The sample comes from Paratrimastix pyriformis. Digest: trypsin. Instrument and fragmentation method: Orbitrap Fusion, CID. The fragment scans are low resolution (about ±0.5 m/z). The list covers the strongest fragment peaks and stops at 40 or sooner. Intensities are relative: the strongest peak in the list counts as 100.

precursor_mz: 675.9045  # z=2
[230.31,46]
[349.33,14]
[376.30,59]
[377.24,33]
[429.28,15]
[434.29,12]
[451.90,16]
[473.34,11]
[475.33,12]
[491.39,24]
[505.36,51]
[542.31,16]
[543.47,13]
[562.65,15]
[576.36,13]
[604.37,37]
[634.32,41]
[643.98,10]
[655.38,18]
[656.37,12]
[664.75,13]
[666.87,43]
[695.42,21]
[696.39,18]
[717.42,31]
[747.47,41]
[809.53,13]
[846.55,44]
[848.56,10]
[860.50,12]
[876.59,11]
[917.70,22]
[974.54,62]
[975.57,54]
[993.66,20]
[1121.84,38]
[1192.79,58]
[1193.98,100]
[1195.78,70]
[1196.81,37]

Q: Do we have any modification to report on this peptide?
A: Yes, specifically a TMT 6/10/11-plex tag on the N-terminus and a TMT 6/10/11-plex tag on K8.

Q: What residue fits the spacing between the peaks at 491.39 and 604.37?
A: It works out to 112.98, which fits leucine or isoleucine (L/I) (residue mass 113.08).

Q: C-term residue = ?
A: Lysine, K.

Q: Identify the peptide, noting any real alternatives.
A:
1. (tmt)-FGGLLEEK(tmt) (confidence 0.99)

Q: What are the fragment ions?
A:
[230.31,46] unassigned
[349.33,14] a1
[376.30,59] y1
[377.24,33] unassigned
[429.28,15] unassigned
[434.29,12] b2
[451.90,16] unassigned
[473.34,11] b3-18
[475.33,12] unassigned
[491.39,24] b3
[505.36,51] y2
[542.31,16] unassigned
[543.47,13] unassigned
[562.65,15] unassigned
[576.36,13] a4
[604.37,37] b4
[634.32,41] y3
[643.98,10] unassigned
[655.38,18] unassigned
[656.37,12] unassigned
[664.75,13] unassigned
[666.87,43] prec-18^2
[695.42,21] unassigned
[696.39,18] unassigned
[717.42,31] b5
[747.47,41] y4
[809.53,13] unassigned
[846.55,44] b6
[848.56,10] unassigned
[860.50,12] y5
[876.59,11] unassigned
[917.70,22] y6
[974.54,62] y7
[975.57,54] unassigned
[993.66,20] unassigned
[1121.84,38] unassigned
[1192.79,58] unassigned
[1193.98,100] unassigned
[1195.78,70] unassigned
[1196.81,37] unassigned

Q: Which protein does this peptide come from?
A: Cilia- and flagella-associated protein 43 (PAPYR_3957, A0ABQ8UL20), residues 1084 to 1091.

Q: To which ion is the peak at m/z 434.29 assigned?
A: mz=434.29; ion=b2; description=the first 2 residues (FG), charge 1+